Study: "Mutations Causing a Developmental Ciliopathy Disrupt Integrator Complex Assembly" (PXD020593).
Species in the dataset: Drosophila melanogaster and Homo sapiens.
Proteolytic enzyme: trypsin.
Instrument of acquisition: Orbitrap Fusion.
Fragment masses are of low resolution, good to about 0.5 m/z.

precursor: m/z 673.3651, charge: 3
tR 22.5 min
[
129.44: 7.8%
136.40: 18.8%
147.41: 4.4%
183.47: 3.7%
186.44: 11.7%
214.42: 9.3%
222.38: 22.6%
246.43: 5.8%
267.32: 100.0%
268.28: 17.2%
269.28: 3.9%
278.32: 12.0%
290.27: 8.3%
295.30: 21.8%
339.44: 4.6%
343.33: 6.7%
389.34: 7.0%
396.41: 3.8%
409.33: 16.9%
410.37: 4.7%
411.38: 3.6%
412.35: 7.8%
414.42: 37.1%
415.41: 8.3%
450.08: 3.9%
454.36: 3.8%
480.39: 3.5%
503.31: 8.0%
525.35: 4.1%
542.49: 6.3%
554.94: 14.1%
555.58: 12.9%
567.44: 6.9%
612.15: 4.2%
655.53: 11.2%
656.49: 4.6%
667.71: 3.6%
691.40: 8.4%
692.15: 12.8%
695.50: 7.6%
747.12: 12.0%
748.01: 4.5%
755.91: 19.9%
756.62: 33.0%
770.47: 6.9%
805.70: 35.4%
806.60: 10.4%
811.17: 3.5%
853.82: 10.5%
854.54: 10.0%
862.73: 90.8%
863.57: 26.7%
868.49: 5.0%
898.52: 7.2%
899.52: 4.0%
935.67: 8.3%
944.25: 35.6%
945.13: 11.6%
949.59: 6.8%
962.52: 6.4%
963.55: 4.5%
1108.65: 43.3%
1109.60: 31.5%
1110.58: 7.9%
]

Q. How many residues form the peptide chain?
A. Its length is 17 residues.

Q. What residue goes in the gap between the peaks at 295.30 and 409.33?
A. They sit 114.03 apart, and that matches asparagine (N) (residue mass 114.04).

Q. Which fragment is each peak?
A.
y1: 147.41
y4: 414.42
y5: 542.49
y6: 655.53
y7: 770.47
y8: 898.52
y8^2+: 450.08
y10: 1108.65
y10^2+: 554.94
y12^2+: 691.40
y13^2+: 755.91
y14^2+: 805.70
y15^2+: 862.73
y16^2+: 944.25
b2: 295.30
b3: 409.33
y4-H2O: 396.41
y13-H2O^2+: 747.12
y15-H2O^2+: 853.82
a2: 267.32
a4: 480.39
parent-H2O^3+: 667.71
Imm-Y: 136.40
b3 13C: 410.37
y4 13C: 415.41
y6 13C: 656.49
y8 13C: 899.52
y10 13C: 1109.60

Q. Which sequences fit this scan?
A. MYNVEC(cam)IPIKDIKPGLK [firm]

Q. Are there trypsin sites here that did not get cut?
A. 1 (after K10).